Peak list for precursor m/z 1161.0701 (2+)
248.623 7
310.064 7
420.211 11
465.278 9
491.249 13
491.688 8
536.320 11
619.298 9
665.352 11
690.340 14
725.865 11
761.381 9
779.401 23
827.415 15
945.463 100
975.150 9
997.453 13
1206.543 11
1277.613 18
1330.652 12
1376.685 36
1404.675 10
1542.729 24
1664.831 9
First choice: LTIHAENPDSQAVPSAAGAASGEK, probability 0.99
PTMs: none; Chemical formula: C97H157N29O37; Calculated mass: 2320.1295 Da; Protein match: Multiple PDZ domain protein (MPDZ, O75970); Location: 1558-1581; Species: Homo sapiens; Precursor neutral mass: 2320.126 Da; Order not fixed by the main ion series: L1-I3, P8-D9, S10-A12, P14-S15, G18-A19, S21-K24
Ion assignments: 420.211 y4 | 465.278 b4 | 491.249 y5 | 536.320 b5 | 619.298 y7 | 665.352 b6 | 690.340 y8 | 761.381 y9 | 779.401 b7 | 945.463 y11 | 997.453 y21^2 | 1277.613 b12 | 1330.652 y15 | 1376.685 b13 | 1542.729 y17

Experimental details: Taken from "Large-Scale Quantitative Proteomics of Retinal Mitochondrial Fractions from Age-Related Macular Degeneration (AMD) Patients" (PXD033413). The sample analysed here came from Homo sapiens. The sample: material: retinal pigment epithelium, organelle-enriched fraction; clinical group: early AMD (Minnesota Grading System stage 2). Proteins were digested with trypsin. Note that the instrument was Orbitrap Fusion Lumos.